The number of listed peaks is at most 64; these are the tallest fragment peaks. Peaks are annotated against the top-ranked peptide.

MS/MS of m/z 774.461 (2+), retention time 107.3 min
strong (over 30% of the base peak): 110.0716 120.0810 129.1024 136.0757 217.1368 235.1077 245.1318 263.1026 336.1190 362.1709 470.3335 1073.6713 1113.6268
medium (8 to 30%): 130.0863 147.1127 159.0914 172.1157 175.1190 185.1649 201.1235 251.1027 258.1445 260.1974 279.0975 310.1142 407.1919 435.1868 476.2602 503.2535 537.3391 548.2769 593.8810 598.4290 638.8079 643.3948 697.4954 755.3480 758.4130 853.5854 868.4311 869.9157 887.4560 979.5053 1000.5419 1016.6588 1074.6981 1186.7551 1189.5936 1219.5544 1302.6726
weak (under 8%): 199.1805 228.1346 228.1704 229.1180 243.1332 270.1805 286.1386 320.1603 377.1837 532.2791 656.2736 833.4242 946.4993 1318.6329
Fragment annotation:
120.0810 F immonium
129.1024 y1-H2O+
130.0863 y1-NH3+
136.0757 Y immonium
147.1127 y1+
228.1704 internal-VK
235.1077 a2+
260.1974 y2+
263.1026 b2+
270.1805 internal-VIG
320.1603 internal-YGV
362.1709 b3+
377.1837 internal-GYGV
470.3335 y4+
532.2791 b5+
537.3391 y10++
593.8810 y11++
598.4290 y5+
697.4954 y6+
833.4242 b8-H2O+
853.5854 y8+
1016.6588 y9+
1073.6713 y10+
1186.7551 y11+
Putative peptide: DFVIGYGVVKPLLK (firm)
PTMs: none | Calculated monoisotopic mass: 1546.9123 Da | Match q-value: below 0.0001 | Stretches of unproven order: D1-F2, G7-V8, P11-L12

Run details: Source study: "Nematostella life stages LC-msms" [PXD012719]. Species sampled: Nematostella vectensis. The protein sample was treated with trypsin for digestion. Instrument and fragmentation method: Q Exactive, HCD.